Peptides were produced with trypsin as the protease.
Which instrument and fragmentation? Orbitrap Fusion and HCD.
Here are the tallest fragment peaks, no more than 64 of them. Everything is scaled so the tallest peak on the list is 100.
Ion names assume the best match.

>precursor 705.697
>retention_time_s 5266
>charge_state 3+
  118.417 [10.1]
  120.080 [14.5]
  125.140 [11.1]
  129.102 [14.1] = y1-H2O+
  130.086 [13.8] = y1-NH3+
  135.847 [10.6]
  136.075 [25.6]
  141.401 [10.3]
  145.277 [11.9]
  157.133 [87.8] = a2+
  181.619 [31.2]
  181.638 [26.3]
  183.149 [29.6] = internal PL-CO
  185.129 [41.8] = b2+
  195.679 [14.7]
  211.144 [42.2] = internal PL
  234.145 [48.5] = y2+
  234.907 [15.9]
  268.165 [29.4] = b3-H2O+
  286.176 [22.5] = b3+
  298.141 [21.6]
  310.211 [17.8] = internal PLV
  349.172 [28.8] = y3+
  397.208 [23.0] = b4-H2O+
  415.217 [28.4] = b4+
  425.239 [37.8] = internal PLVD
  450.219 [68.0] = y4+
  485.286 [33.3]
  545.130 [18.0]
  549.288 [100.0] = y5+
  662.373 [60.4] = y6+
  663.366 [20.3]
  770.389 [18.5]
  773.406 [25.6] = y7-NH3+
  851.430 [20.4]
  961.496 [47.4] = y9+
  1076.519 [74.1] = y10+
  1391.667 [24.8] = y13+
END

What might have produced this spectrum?
AITEPLVDTVDGNQIVTDSK
Assignment confidence: 99%

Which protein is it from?
Probable protein arginine N-methyltransferase 1.2 (PRMT12, O82210), residues 226 to 245; number of other genes with the same peptide: 1.

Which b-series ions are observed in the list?
b2, b3 and b4.